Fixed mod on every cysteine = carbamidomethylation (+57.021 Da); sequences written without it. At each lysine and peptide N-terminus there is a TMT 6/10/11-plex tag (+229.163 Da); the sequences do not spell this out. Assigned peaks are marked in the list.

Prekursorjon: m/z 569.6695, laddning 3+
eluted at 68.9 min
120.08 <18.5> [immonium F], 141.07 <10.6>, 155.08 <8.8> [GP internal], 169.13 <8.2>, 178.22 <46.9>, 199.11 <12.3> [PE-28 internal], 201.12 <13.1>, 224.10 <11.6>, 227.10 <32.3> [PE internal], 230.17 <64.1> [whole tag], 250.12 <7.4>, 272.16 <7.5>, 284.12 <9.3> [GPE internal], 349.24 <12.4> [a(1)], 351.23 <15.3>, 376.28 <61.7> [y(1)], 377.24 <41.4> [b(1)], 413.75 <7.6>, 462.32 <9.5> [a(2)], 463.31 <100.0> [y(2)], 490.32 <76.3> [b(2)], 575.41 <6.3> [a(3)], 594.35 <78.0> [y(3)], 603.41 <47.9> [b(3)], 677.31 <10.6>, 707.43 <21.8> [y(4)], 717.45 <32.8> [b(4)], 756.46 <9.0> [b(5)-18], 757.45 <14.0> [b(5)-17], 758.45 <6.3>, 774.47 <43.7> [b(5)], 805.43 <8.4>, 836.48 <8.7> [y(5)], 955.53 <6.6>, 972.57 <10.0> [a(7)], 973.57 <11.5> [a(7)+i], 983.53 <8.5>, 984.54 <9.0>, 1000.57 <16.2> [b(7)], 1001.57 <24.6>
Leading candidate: FLINGPEIMSK, probability 99%
Modifications: only the fixed ones | Calculated mass: 1705.9843 Da | Precursor mass error: +1.4 ppm | Matched intensity: 79% | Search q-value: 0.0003 | Protein match: Transitional endoplasmic reticulum ATPase (Vcp, Q01853) | Location: 267-277 | Protein's organism: Mus musculus | Neutral mass: 1705.987 Da

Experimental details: The sample was prepared from Mus musculus. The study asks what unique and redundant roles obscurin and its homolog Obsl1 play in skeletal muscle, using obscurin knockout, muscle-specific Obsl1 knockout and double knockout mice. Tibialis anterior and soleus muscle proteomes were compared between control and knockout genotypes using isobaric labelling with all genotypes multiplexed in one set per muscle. Experimental condition: run type: fraction series; material: soleus muscle. Cleavage enzyme: trypsin. Acquisition: HCD on LTQ Orbitrap Elite.